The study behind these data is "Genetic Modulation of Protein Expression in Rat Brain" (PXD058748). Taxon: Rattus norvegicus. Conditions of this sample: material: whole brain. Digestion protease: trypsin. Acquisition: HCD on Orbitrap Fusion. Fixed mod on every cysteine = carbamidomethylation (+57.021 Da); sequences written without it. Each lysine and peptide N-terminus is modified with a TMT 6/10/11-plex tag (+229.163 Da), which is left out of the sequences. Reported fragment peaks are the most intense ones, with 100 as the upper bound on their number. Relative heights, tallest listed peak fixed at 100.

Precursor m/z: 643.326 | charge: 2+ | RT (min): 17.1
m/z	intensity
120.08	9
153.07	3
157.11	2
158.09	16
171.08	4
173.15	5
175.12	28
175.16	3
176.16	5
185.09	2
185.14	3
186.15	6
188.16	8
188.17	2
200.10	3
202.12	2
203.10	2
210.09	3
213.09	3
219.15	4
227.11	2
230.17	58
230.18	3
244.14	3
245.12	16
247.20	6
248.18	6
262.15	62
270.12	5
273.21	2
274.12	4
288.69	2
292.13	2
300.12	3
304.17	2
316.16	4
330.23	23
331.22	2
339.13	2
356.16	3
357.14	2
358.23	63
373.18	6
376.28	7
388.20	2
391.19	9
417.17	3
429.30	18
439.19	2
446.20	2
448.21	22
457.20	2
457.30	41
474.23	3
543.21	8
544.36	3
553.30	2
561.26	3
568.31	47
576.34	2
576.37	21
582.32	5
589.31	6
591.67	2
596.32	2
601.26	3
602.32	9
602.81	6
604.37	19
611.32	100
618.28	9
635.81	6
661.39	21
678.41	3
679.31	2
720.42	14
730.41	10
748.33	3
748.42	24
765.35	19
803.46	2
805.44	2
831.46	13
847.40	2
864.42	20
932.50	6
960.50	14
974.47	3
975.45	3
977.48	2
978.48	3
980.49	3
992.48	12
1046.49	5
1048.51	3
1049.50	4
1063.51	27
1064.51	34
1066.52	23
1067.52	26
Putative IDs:
* QVFGSM(+15.99)ESR (confident, 99%)
Mods: oxidation on M6; Theoretical neutral mass: 1284.6335 Da; Explained intensity: 61%; Bonds covered: 8 of 8; Protein match: PNMA family member 2 (Pnma2, D4A068); Observed mass: 1284.637 Da; Order taken from the database: none
Fragment matches:
mz,ion
120.08,immonium F
157.11,y1-H2O
158.09,y1-NH3
175.12,y1
230.17,whole tag
244.14,y2-H2O
245.12,y2-NH3
262.15,y2
274.12,internal FGS-H2O
292.13,internal FGS
304.17,internal VFG
330.23,a1
358.23,b1
373.18,y3-H2O
391.19,y3
429.30,a2
457.30,b2
474.23,y4-CH4SO
561.26,y5-CH4SO
576.37,a3
604.37,b3
611.32,prec-CH4SO²⁺
618.28,y6-CH4SO
661.39,b4
720.42,a5
730.41,b5-H2O
748.42,b5
765.35,y7-CH4SO
831.46,b6-CH4SO
864.42,y8-CH4SO
960.50,b7-CH4SO